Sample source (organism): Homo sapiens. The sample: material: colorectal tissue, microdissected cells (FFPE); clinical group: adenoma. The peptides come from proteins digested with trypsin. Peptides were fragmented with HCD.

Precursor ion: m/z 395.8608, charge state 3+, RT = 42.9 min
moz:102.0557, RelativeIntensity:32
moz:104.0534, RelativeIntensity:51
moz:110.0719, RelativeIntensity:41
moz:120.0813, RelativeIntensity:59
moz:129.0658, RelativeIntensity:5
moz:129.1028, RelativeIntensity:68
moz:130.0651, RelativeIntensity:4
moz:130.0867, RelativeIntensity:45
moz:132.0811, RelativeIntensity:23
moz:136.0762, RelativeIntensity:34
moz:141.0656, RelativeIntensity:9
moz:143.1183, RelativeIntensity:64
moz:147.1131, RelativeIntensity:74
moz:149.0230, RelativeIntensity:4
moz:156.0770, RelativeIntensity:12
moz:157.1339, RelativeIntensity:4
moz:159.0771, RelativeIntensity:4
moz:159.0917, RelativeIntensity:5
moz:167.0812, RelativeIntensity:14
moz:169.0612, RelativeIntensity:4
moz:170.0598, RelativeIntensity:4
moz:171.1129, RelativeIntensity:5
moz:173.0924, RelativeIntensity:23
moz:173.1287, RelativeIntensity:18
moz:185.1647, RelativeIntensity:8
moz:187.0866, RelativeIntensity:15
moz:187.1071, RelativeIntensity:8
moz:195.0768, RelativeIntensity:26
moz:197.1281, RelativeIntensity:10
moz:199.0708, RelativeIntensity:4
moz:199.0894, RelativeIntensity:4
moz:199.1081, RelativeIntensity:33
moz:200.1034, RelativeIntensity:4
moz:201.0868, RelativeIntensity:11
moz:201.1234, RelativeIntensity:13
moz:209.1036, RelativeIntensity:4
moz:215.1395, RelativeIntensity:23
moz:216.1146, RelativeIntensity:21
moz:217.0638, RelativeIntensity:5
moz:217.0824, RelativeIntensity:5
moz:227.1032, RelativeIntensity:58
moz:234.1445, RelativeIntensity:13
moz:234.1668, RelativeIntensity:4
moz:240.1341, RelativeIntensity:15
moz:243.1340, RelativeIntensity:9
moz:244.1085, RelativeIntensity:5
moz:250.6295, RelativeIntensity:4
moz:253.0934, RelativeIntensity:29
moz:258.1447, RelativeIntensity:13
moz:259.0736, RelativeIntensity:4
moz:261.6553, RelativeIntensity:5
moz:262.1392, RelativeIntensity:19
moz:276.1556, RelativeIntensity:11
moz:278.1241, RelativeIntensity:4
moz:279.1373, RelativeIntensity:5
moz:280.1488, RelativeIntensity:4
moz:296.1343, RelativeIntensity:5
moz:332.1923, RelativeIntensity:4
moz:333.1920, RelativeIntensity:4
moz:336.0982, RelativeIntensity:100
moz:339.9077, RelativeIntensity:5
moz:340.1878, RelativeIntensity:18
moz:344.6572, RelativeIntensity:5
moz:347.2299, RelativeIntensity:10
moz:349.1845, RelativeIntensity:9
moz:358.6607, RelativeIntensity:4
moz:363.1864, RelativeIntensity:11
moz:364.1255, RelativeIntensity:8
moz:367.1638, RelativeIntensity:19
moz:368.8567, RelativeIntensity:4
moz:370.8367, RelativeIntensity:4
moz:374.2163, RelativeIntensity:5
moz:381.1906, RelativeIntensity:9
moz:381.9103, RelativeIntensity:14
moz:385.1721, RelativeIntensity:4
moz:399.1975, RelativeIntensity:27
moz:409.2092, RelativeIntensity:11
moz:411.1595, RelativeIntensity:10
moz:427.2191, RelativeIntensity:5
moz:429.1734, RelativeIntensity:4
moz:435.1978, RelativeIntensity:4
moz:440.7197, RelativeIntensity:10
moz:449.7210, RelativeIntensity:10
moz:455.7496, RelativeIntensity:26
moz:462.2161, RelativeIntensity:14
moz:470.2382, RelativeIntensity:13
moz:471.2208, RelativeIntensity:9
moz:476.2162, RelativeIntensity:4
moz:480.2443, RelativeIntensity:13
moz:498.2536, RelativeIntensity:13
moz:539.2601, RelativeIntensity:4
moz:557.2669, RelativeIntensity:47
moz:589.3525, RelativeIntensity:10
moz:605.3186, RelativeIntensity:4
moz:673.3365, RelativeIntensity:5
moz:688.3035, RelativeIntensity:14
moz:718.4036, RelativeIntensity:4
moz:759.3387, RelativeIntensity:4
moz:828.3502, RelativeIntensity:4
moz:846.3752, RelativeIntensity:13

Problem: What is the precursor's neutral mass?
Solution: The m/z less the proton mass (1.00728), all multiplied by 3, is 1184.561 Da.

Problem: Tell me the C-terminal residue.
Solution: K = lysine.

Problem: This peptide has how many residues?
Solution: Residues: 11.

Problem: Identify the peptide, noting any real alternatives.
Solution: PEISAMSAHDK
Match confidence: strong

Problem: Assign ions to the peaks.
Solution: E immonium (102.0557), M immonium (104.0534), H immonium (110.0719), y1-18 (129.1028), y1-17 (130.0867), y1 (147.1131), a2 (199.1081), y3(2+) (200.1034), b2 (227.1032), y2 (262.1392), internal-SAH-18 (278.1241), y5(2+) (279.1373), internal-SAH (296.1343), b3 (340.1878), y6(2+) (344.6572), y3-18 (381.1906), y3 (399.1975), b4-18 (409.2092), internal-SAHD (411.1595), b4 (427.2191), y4 (470.2382), y9-18(2+) (471.2208), b5-18 (480.2443), b5 (498.2536), y5-18 (539.2601), y5 (557.2669), y6 (688.3035), y7 (759.3387), y8 (846.3752)

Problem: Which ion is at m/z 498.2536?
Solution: What appears at m/z 498.2536 is b5, namely the first 5 residues (PEISA), charge 1+.